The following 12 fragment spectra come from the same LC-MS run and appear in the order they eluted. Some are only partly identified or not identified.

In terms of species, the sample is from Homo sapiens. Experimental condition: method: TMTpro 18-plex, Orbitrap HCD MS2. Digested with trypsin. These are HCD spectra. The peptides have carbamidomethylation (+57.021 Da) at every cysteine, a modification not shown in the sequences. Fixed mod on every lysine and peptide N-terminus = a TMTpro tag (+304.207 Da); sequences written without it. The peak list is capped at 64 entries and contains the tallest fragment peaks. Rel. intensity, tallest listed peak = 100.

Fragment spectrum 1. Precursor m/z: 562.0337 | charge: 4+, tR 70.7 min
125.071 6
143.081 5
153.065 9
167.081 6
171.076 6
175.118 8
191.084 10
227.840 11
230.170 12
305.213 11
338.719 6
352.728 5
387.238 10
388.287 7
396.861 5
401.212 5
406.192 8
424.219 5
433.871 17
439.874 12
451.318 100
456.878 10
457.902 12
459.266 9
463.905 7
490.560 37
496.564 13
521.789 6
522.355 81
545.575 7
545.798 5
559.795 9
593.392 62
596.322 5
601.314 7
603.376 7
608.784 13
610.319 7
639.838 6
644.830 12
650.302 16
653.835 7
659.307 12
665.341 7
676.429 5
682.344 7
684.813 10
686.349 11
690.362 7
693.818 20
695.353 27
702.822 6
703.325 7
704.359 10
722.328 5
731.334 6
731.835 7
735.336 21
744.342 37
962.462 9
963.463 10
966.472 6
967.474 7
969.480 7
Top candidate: RSRS[+79.9663]ESETSTM[+15.9949]AAK [70%]; or RSRSES[+79.9663]ETSTM[+15.9949]AAK [20%]; or RS[+79.9663]RSESETSTM[+15.9949]AAK [10%]
The fragments leave the site open.
Species: Homo sapiens
Precursor neutral mass: 2244.106 Da
Peak labels under the best match: 451.318 y1 | 522.355 y2 | 593.392 y3 | 352.728 b3 2+ | 608.784 b7 2+ | 406.192 b7 3+ | 659.307 b8 2+ | 439.874 b8 3+ | 702.822 b9 2+ | 676.429 y4-CH4SO | 387.238 b4-H3PO4 2+ | 559.795 b7-H3PO4 2+ | 610.319 b8-H3PO4 2+ | 650.302 b8-H2O 2+ | 653.835 b9-H3PO4 2+ | 693.818 b9-H2O 2+ | 704.359 b10-H3PO4 2+ | 744.342 b10-H2O 2+ | 143.081 int AA | 305.213 cleaved tag | 703.325 b9 2+ isotope

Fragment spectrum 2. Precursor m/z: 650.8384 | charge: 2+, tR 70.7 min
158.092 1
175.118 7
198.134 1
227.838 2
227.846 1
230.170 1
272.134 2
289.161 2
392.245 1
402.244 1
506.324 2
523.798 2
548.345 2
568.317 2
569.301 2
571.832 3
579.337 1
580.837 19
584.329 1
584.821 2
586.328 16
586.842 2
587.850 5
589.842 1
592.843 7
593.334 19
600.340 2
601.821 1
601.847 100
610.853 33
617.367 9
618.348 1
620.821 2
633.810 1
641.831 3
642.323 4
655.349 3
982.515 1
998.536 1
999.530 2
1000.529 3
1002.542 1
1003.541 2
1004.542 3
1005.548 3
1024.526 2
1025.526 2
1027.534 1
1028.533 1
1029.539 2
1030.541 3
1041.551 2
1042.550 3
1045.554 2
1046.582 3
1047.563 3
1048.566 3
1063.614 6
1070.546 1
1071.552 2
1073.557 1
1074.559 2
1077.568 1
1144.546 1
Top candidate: SRS[+79.9663]PSLNR [99%]
Mods: phosphorylation on S3
Intensity explained: 48%
Bond coverage: 6 of 7
Species: Homo sapiens
Precursor neutral mass: 1299.662 Da
Order taken from the database: P4-S5
Peak labels: 175.118 y1 | 289.161 y2 | 402.244 y3 | 586.328 y5 | 392.245 b1 | 548.345 b2 | 158.092 y1-NH3 | 272.134 y2-NH3 | 568.317 y5-H2O | 569.301 y5-NH3 | 655.349 y6-H3PO4 | 617.367 b3-H3PO4 | 601.847 p-H3PO4 2+ | 641.831 p-H2O 2+ | 642.323 p-NH3 2+

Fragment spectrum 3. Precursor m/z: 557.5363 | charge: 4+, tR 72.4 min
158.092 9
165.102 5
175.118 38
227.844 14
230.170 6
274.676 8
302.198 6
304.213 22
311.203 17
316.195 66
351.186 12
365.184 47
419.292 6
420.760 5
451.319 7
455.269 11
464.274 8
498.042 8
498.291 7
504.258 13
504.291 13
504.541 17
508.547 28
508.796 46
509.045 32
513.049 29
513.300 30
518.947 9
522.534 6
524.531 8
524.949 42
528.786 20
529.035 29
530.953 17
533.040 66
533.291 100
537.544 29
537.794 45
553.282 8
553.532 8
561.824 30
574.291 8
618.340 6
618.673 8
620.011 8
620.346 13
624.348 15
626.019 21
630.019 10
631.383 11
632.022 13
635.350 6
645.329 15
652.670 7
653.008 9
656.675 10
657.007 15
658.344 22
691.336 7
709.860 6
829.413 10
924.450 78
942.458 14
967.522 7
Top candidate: RPS[+79.9663]GRS[+79.9663]PTSTEKR [70%]; or RPS[+79.9663]GRSPTS[+79.9663]TEKR [10%]
The fragments leave the site open.
Precursor neutral mass: 2226.116 Da
Peak labels under the best match: 175.118 y1 | 304.213 y2 2+ | 513.300 y6 2+ | 561.824 y7 2+ | 645.329 y8 2+ | 158.092 y1-NH3 | 504.291 y6-H2O 2+ | 420.760 b5-H3PO4 2+ | 504.258 b6-H3PO4 2+ | 533.040 p-H3PO4 4+ | 553.282 p-NH3 4+ | 533.291 p-H3PO4 4+ isotope | 553.532 p-NH3 4+ isotope

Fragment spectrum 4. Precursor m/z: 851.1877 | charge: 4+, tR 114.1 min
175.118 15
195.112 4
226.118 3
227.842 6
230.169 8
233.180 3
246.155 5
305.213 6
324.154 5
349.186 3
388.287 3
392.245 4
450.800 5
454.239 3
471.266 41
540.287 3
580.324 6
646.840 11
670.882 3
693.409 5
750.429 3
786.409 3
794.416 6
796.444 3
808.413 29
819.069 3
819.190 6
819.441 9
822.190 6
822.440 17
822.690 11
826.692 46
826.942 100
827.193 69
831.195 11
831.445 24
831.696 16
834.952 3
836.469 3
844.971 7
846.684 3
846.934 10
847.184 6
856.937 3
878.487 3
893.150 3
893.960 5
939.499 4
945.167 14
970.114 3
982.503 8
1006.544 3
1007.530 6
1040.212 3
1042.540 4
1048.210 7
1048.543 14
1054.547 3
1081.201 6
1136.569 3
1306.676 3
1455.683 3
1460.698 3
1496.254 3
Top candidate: SSTLGQEERPPEPPPGPPSKSS[+79.9663]PQAR [85%]; or SSTLGQEERPPEPPPGPPSKS[+79.9663]SPQAR [5%]; or SSTLGQEERPPEPPPGPPS[+79.9663]KSSPQAR [5%]
The fragments leave the site open.
Mods: phosphorylation on S22
Intensity explained: 66%
Bond coverage: 15 of 25
Species: Homo sapiens
Precursor neutral mass: 3400.722 Da
Order taken from the database: S2-T3, P10-E12, P14-G16, P17-K20, S21-S22, P23-Q24
Peak labels under the best match: 175.118 y1 | 246.155 y2 | 471.266 y4 | 893.960 y14 2+ | 392.245 b1 | 580.324 b3 | 693.409 b4 | 750.429 b5 | 878.487 b6 | 1007.530 b7 | 1136.569 b8 | 646.840 b9 2+ | 808.413 b12 2+ | 856.937 b13 2+ | 982.503 b16 2+ | 893.150 b20 3+ | 454.239 y4-NH3 | 540.287 y5-H3PO4 | 670.882 y10-H3PO4 2+ | 796.444 y13-H3PO4 2+ | 844.971 y14-H3PO4 2+ | 1006.544 y17-H3PO4 2+ | 826.692 p-H3PO4 4+ | 846.684 p-H2O 4+ | 846.934 p-NH3 4+ | 324.154 int PPE | 349.186 int PPPG | 305.213 cleaved tag | 826.942 p-H3PO4 4+ isotope | 827.193 p-H3PO4 4+ 2nd isotope | 847.184 p-NH3 4+ isotope

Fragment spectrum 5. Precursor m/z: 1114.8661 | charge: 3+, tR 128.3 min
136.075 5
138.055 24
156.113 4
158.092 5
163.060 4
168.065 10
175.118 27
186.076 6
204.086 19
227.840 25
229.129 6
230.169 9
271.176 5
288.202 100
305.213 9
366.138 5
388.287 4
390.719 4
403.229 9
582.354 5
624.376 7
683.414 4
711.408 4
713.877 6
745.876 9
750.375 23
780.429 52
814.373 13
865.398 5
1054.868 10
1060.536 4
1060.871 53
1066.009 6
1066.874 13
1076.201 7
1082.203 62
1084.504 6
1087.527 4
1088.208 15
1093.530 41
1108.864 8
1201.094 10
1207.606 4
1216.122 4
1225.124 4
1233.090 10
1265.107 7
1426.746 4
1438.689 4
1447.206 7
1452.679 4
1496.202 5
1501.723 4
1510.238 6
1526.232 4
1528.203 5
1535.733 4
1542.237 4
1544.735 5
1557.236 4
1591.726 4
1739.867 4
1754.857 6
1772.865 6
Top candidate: YRSS[+79.9663]PTVYNSPTDKEDYM[+15.9949]TDLR [98%]
Mods: phosphorylation on S4 and oxidation on M18
Intensity explained: 61%
Bond coverage: 10 of 21
Species: Homo sapiens
Precursor neutral mass: 3341.576 Da
Order taken from the database: Y1-R2, P5-V7, Y8-N9, S10-D13, K14-D16, Y17-T19
Peak labels: 175.118 y1 | 288.202 y2 | 403.229 y3 | 814.373 y6 | 745.876 y9 2+ | 1084.504 y15 2+ | 1233.090 y18 2+ | 624.376 b2 | 711.408 b3 | 1452.679 b9 | 1265.107 b16 2+ | 1528.203 b20 2+ | 158.092 y1-NH3 | 271.176 y2-NH3 | 750.375 y6-CH4SO | 865.398 y7-CH4SO | 1426.746 y9-CH4SO | 713.877 y9-CH4SO 2+ | 1739.867 y12-CH4SO | 1201.094 y18-CH4SO 2+ | 780.429 b4-H3PO4 | 390.719 b4-H3PO4 2+ | 1754.857 b13-H3PO4 | 1216.122 b16-H3PO4 2+ | 1535.733 b21-H3PO4 2+ | 683.414 a3 | 1082.203 p-H3PO4 3+ | 1093.530 p-CH4SO 3+ | 1108.864 p-H2O 3+ | 136.075 Imm-Y | 305.213 cleaved tag

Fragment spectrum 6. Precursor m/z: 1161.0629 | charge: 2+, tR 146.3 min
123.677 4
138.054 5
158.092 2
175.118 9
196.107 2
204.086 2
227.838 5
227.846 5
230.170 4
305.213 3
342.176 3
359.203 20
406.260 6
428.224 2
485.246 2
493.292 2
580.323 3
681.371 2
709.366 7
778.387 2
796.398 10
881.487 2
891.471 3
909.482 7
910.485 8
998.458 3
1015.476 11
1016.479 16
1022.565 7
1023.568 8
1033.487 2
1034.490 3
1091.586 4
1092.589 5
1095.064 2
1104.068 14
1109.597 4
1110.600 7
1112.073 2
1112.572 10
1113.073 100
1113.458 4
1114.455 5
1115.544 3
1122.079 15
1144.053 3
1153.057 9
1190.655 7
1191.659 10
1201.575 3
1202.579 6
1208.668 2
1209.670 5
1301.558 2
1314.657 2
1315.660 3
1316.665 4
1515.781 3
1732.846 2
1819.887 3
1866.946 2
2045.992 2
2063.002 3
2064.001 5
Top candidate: TSSESIISVPASSTSGS[+79.9663]PSR [98%]
Mods: phosphorylation on S17
Intensity explained: 40%
Bond coverage: 11 of 19
Species: Homo sapiens
Precursor neutral mass: 2320.111 Da
Order taken from the database: P10-S17, P18-S19
Peak labels: 175.118 y1 | 359.203 y3 | 1113.458 y11 | 406.260 b1 | 493.292 b2 | 580.323 b3 | 709.366 b4 | 796.398 b5 | 909.482 b6 | 1022.565 b7 | 1109.597 b8 | 1208.668 b9 | 158.092 y1-NH3 | 342.176 y3-NH3 | 428.224 y4-H3PO4 | 485.246 y5-H3PO4 | 1015.476 y11-H3PO4 | 1201.575 y13-H3PO4 | 1314.657 y14-H3PO4 | 778.387 b5-H2O | 891.471 b6-H2O | 1091.586 b8-H2O | 1190.655 b9-H2O | 681.371 a4 | 881.487 a6 | 1112.073 p-H3PO4 2+ | 305.213 cleaved tag | 910.485 b6 isotope | 1023.568 b7 isotope | 1092.589 b8-H2O isotope | 1114.455 y11 isotope | 1191.659 b9-H2O isotope

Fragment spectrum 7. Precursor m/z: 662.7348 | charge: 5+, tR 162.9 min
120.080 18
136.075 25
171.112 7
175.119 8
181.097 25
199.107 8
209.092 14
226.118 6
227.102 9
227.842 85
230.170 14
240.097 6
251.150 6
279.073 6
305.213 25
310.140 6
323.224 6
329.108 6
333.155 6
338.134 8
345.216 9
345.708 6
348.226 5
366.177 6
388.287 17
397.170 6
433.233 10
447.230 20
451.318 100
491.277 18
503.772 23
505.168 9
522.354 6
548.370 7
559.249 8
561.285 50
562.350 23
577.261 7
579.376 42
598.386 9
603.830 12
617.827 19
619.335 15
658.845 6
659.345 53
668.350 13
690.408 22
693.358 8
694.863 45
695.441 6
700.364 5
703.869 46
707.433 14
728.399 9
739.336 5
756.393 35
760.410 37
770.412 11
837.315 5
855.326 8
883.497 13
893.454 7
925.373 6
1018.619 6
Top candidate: ADQHHLDLTALPT[+79.9663]PEST[+79.9663]PTLQQK [40%]; or ADQHHLDLTALPTPES[+79.9663]T[+79.9663]PTLQQK [30%]; or ADQHHLDLTALPT[+79.9663]PES[+79.9663]TPTLQQK [20%]
The fragments leave the site open.
Species: Homo sapiens
Precursor neutral mass: 3308.638 Da
Peak labels under the best match: 451.318 y1 | 579.376 y2 | 707.433 y3 | 1018.619 y6 | 491.277 b2 | 619.335 b3 | 756.393 b4 | 893.454 b5 | 447.230 b5 2+ | 503.772 b6 2+ | 561.285 b7 2+ | 617.827 b8 2+ | 668.350 b9 2+ | 703.869 b10 2+ | 760.410 b11 2+ | 562.350 y2-NH3 | 690.408 y3-NH3 | 345.708 y3-NH3 2+ | 659.345 b9-H2O 2+ | 694.863 b10-H2O 2+ | 728.399 a4 | 171.112 int PT-CO | 181.097 int PT-H2O | 199.107 int PT | 209.092 int PE-H2O | 227.102 int PE | 251.150 int HL | 279.073 int PT[+79.9663] | 366.177 int HLD | 505.168 int PT[+79.9663]PE | 305.213 cleaved tag

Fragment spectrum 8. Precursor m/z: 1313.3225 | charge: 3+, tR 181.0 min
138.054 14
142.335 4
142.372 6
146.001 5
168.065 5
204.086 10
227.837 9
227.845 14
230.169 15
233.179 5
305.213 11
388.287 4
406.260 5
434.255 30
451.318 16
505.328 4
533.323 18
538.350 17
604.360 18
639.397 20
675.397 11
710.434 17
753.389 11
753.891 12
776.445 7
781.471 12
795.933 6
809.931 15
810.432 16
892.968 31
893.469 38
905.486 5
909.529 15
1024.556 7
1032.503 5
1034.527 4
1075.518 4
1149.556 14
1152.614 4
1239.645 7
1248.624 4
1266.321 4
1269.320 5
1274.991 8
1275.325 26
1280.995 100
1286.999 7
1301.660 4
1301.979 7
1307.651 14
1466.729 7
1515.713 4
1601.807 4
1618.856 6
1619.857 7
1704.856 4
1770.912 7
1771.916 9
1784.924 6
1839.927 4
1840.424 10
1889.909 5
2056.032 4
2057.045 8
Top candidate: EVAATEEDVTRLPS[+79.9663]PTSPFSSLSQDQAATSK [95%]
Mods: phosphorylation on S14
Intensity explained: 60%
Bond coverage: 22 of 30
Species: Homo sapiens
Precursor neutral mass: 3936.946 Da
Order taken from the database: T10-R11, P13-S14, P15-S17, P18-L22
Peak labels: 451.318 y1 | 538.350 y2 | 639.397 y3 | 710.434 y4 | 781.471 y5 | 909.529 y6 | 1024.556 y7 | 1152.614 y8 | 1239.645 y9 | 1770.912 y14 | 2056.032 y17 | 434.255 b1 | 533.323 b2 | 604.360 b3 | 675.397 b4 | 776.445 b5 | 905.486 b6 | 1034.527 b7 | 1149.556 b8 | 1248.624 b9 | 753.389 b11 2+ | 1618.856 b12 | 809.931 b12 2+ | 1839.927 y15-H2O | 1784.924 b14-H3PO4 | 892.968 b14-H3PO4 2+ | 1075.518 b17-H2O 2+ | 406.260 a1 | 505.328 a2 | 1307.651 p-NH3 3+ | 305.213 cleaved tag | 753.891 b11 2+ isotope | 810.432 b12 2+ isotope | 893.469 b14-H3PO4 2+ isotope | 1619.857 b12 isotope | 1771.916 y14 isotope | 2057.045 y17 isotope

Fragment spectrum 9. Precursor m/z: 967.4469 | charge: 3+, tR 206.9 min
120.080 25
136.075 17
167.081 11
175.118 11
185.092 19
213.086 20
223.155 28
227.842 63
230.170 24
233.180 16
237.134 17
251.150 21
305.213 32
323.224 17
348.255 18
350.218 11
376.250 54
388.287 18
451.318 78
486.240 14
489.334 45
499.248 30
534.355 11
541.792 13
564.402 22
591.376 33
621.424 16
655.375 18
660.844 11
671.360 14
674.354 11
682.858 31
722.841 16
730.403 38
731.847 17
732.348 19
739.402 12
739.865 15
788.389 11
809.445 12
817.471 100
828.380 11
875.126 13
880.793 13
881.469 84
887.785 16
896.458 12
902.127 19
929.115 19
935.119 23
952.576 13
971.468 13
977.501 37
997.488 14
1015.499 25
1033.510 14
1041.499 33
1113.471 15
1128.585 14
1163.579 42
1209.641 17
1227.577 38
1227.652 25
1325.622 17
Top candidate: AIGS[+79.9663]DTS[+79.9663]DIVHIWCPEGM[+15.9949]K [80%]; or AIGS[+79.9663]DT[+79.9663]SDIVHIWCPEGM[+15.9949]K [20%]
The fragments leave the site open.
Species: Homo sapiens
Precursor neutral mass: 2899.319 Da
Peak labels under the best match: 451.318 y1 | 655.375 y3 | 881.469 y5 | 1041.499 y6 | 1227.577 y7 | 376.250 b1 | 489.334 b2 | 828.380 b5 | 534.355 y2-CH4SO | 591.376 y3-CH4SO | 817.471 y5-CH4SO | 977.501 y6-CH4SO | 1163.579 y7-CH4SO | 730.403 b5-H3PO4 | 1113.471 b8-H3PO4 | 1325.622 b10-H3PO4 | 731.847 b11-H3PO4 2+ | 788.389 b12-H3PO4 2+ | 348.255 a1 | 350.218 int IVH | 305.213 cleaved tag | 732.348 b11-H3PO4 2+ isotope

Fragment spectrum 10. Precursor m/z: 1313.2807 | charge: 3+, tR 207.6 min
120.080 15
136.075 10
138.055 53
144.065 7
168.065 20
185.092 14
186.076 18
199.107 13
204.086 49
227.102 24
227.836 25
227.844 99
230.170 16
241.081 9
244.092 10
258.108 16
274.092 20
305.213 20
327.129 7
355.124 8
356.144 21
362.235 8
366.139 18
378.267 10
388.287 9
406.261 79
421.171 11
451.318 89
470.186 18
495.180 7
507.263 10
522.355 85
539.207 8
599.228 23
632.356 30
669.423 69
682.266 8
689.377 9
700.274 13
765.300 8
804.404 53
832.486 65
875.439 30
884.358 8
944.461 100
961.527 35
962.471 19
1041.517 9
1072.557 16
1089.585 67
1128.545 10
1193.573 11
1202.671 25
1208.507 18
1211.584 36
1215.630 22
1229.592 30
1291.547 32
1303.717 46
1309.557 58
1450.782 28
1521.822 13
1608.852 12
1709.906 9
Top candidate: TPEGDAS[+79.9663]PSTPEENETTTTSAFTIQEYFAK [60%]; or TPEGDASPS[+79.9663]TPEENETTTTSAFTIQEYFAK [20%]; or TPEGDASPST[+79.9663]PEENETTTTSAFTIQEYFAK [15%]
The fragments leave the site open.
Species: Homo sapiens
Precursor neutral mass: 3936.820 Da
Peak labels under the best match: 451.318 y1 | 522.355 y2 | 669.423 y3 | 832.486 y4 | 961.527 y5 | 1089.585 y6 | 1202.671 y7 | 1303.717 y8 | 1450.782 y9 | 1521.822 y10 | 1608.852 y11 | 1709.906 y12 | 406.261 b1 | 632.356 b3 | 689.377 b4 | 804.404 b5 | 875.439 b6 | 1072.557 y6-NH3 | 944.461 b7-H3PO4 | 1041.517 b8-H3PO4 | 1128.545 b9-H3PO4 | 1208.507 b9-H2O | 1229.592 b10-H3PO4 | 1309.557 b10-H2O | 378.267 a1 | 185.092 int PS | 199.107 int TP | 227.102 int PE | 244.092 int EN | 258.108 int QE | 356.144 int PEE | 421.171 int QEY | 470.186 int PEEN | 599.228 int PEENE | 700.274 int PEENET | 120.080 Imm-F | 136.075 Imm-Y | 305.213 cleaved tag

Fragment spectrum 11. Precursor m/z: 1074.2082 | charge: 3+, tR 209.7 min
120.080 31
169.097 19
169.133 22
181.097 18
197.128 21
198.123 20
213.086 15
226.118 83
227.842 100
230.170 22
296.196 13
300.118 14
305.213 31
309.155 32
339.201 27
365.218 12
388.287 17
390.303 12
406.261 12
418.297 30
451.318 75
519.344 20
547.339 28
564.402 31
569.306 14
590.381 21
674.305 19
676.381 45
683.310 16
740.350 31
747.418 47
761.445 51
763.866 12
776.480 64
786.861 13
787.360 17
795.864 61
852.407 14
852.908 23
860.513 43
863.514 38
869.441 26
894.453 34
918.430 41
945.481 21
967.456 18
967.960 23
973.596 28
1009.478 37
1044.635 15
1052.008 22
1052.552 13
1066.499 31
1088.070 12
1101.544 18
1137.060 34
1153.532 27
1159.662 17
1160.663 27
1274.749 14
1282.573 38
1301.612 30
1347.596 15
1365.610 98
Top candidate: TLAGNVIADLS[+79.9663]DSSADSENLSPDIK [30%]; or TLAGNVIADLSDSSADS[+79.9663]ENLSPDIK [25%]; or TLAGNVIADLSDS[+79.9663]SADSENLSPDIK [20%]; or TLAGNVIADLSDSS[+79.9663]ADSENLSPDIK [20%]
The fragments leave the site open.
Species: Homo sapiens
Precursor neutral mass: 3219.603 Da
Peak labels under the best match: 451.318 y1 | 564.402 y2 | 776.480 y4 | 863.514 y5 | 406.261 b1 | 519.344 b2 | 590.381 b3 | 761.445 b5 | 860.513 b6 | 973.596 b7 | 1044.635 b8 | 1159.662 b9 | 300.118 int SPD | 305.213 cleaved tag

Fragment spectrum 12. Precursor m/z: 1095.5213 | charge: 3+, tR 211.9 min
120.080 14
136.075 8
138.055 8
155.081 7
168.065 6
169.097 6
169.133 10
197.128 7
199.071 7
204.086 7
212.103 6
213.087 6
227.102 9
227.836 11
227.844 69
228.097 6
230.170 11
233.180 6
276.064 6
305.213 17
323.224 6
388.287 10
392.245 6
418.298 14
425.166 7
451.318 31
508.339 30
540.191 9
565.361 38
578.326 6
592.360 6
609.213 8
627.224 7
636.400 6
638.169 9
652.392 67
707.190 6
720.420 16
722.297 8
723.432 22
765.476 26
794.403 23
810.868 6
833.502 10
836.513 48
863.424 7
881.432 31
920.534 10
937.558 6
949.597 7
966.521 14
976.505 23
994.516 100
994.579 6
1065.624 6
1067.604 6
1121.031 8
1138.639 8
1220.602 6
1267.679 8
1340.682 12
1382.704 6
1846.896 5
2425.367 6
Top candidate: LCTDSLPETDDS[+79.9663]LLCDAGTAISGGK [60%]; or LCTDSLPET[+79.9663]DDSLLCDAGTAISGGK [35%]
The fragments leave the site open.
Species: Homo sapiens
Precursor neutral mass: 3283.542 Da
Peak labels under the best match: 451.318 y1 | 508.339 y2 | 565.361 y3 | 652.392 y4 | 765.476 y5 | 836.513 y6 | 937.558 y7 | 994.579 y8 | 1065.624 y9 | 1340.682 y11 | 418.298 b1 | 578.326 b2 | 794.403 b4 | 881.432 b5 | 994.516 b6 | 1220.602 b8 | 920.534 y7-NH3 | 863.424 b5-H2O | 976.505 b6-H2O | 1846.896 b14-H3PO4 | 966.521 a6 | 227.102 int PE | 276.064 int CD | 305.213 cleaved tag